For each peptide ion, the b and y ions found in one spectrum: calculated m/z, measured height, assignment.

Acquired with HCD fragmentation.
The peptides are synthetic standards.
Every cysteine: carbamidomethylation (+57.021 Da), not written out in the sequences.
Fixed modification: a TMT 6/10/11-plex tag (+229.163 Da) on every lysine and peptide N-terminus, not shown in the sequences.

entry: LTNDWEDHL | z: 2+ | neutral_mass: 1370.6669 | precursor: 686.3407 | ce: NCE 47
m/z	Int.	ion
132.102	1	y1
269.161	31	y2
343.254	41	b1
384.188	5	y3
444.302	19	b2
513.230	2	y4
558.345	18	b3
673.372	100	b4
859.451	7	b5
988.494	3	b6
1103.521	4	b7
//

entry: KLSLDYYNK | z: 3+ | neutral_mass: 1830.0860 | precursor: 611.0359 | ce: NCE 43
m/z	Int.	ion
294.218	16	b1^2
350.760	12	b2^2
376.276	24	y1
394.276	28	b3^2
450.818	6	b4^2
490.319	31	y2
508.331	100	b5^2
587.428	13	b1
589.863	8	b6^2
653.382	16	y3
671.395	2	b7^2
700.512	4	b2
728.416	1	b8^2
787.544	5	b3
816.445	15	y4
900.628	2	b4
931.472	6	y5
1015.655	14	b5
1044.556	2	y6
1131.588	3	y7
1178.719	2	b6
1244.672	2	y8
//

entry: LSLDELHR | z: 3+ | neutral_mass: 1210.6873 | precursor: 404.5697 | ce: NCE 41
m/z	Int.	ion
156.593	15	y2^2
175.119	81	y1
213.135	3	y3^2
312.178	47	y2
343.254	72	b1
425.262	27	y3
430.286	100	b2
543.370	14	b3
554.305	15	y4
658.397	39	b4
669.331	11	y5
787.440	3	b5
//

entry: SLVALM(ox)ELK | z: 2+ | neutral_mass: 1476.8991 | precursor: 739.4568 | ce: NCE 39
m/z	Int.	ion
317.202	67	b1
376.276	64	y1
430.286	100	b2
489.360	49	y2
529.355	93	b3
600.392	100	b4
618.402	29	y3
713.476	54	b5
765.438	5	y4
860.511	4	b6
878.522	5	y5
949.559	6	y6
989.554	6	b7
1048.627	2	y7
1102.638	3	b8
//

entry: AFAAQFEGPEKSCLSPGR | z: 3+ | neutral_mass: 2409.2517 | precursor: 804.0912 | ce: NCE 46
m/z	Int.	ion
175.119	41	y1
232.140	4	y2
301.207	100	b1
329.193	37	y3
416.225	22	y4
448.276	88	b2
519.313	98	b3
529.309	9	y5
567.319	7	y8^2
590.350	65	b4
680.366	3	y10^2
689.340	9	y6
708.877	6	y11^2
718.409	49	b5
776.372	17	y7
865.477	9	b6
994.520	5	b7
1051.541	4	b8
1133.630	4	y8
1416.747	4	y11
//

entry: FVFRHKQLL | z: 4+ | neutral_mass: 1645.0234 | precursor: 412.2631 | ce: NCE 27
m/z	Int.	ion
132.102	7	y1
245.186	5	y2
306.183	3	b5^3
377.239	5	b1
390.242	3	b4^2
425.269	32	b6^3
458.771	3	b5^2
467.956	100	b7^3
476.307	2	b2
505.650	31	b8^3
512.335	3	y6^2
585.869	2	y7^2
//

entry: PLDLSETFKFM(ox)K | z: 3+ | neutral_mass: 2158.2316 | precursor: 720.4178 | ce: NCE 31
m/z	Int.	ion
376.276	20	y1
555.334	100	b3
638.380	40	y6^2
745.437	40	b9^2
802.960	100	y9^2
818.971	20	b10^2
860.473	20	y10^2
//

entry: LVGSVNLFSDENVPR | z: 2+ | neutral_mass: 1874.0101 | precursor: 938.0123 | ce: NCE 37
m/z	Int.	ion
175.119	13	y1
272.172	42	y2
343.254	100	b1
371.240	9	y3
442.323	44	b2
485.283	31	y4
499.344	19	b3
586.376	32	b4
614.326	76	y5
685.445	18	b5
729.353	5	y6
799.488	34	b6
816.385	9	y7
912.572	23	b7
963.453	11	y8
1059.640	10	b8
1076.537	6	y9
1146.672	3	b9
1190.580	12	y10
1261.699	11	b10
1289.648	6	y11
1376.680	6	y12
1390.742	3	b11
1433.702	25	y13
1504.785	6	b12
1532.770	23	y14
1603.853	2	b13
1700.906	3	b14
//

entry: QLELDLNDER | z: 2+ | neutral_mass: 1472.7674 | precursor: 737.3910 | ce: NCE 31
m/z	Int.	ion
175.119	18	y1
304.162	100	y2
358.229	21	b1
419.188	1	y3
471.313	11	b2
600.355	17	b3
646.315	44	y5
713.440	10	b4
761.342	4	y6
828.466	54	b5
874.427	10	y7
941.551	8	b6
1003.469	9	y8
1055.593	5	b7
1116.553	15	y9
1170.620	69	b8
1299.663	10	b9
//

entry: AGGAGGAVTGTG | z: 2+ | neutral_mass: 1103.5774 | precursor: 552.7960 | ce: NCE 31
m/z	Int.	ion
177.087	17	y2
234.108	6	y3
301.207	2	b1
335.156	7	y4
358.229	1	b2
415.250	1	b3
434.225	2	y5
486.287	6	b4
543.309	7	b5
600.330	21	b6
671.367	100	b7
770.436	71	b8
871.484	29	b9
928.505	11	b10
//

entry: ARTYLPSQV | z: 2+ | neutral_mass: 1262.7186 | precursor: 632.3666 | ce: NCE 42
m/z	Int.	ion
118.086	23	y1
246.145	36	y2
301.207	22	b1
333.177	23	y3
361.213	100	b4^2
417.755	88	b5^2
430.230	49	y4
457.308	23	b2
466.282	85	b6^2
509.798	62	b7^2
543.314	7	y5
558.356	16	b3
573.827	32	b8^2
721.419	51	b4
834.503	58	b5
931.556	3	b6
963.526	6	y8
1018.588	19	b7
1146.647	1	b8
//

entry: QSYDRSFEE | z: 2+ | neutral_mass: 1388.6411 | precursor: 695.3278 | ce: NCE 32
m/z	Int.	ion
148.060	11	y1
358.229	42	b1
440.230	47	b5^2
445.261	16	b2
483.746	21	b6^2
557.280	16	b7^2
608.324	32	b3
621.801	100	b8^2
667.305	79	y5
723.351	79	b4
945.395	11	y7
1032.427	32	y8
//

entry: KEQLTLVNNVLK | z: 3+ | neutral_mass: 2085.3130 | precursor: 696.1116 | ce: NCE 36
m/z	Int.	ion
294.218	2	b1^2
358.739	12	b2^2
376.276	49	y1
422.768	28	b3^2
479.310	27	b4^2
489.360	66	y2
514.837	15	y7^2
529.834	100	b5^2
586.376	98	b6^2
587.428	3	b1
588.428	23	y3
621.903	9	y9^2
635.910	46	b7^2
692.932	40	b8^2
702.471	23	y4
716.471	3	b2
749.953	34	b9^2
750.453	27	y11^2
799.488	20	b10^2
816.514	51	y5
844.529	6	b3
856.030	2	b11^2
915.582	22	y6
957.613	12	b4
1028.667	19	y7
1058.661	11	b5
1129.714	7	y8
1171.745	10	b6
1242.798	3	y9
1270.813	7	b7
1370.857	2	y10
1384.856	3	b8
1498.899	1	b9
1499.899	2	y11
//

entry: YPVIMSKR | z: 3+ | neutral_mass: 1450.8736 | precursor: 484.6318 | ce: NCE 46
m/z	Int.	ion
175.119	41	y1
310.208	21	y3^2
375.728	2	y4^2
393.234	100	b1
432.270	4	y5^2
481.805	3	y6^2
490.286	21	b2
530.331	29	y7^2
532.377	2	y2
589.355	45	b3
619.409	4	y3
702.439	11	b4
750.449	9	y4
833.479	3	b5
863.533	11	y5
962.602	7	y6
1059.655	12	y7
//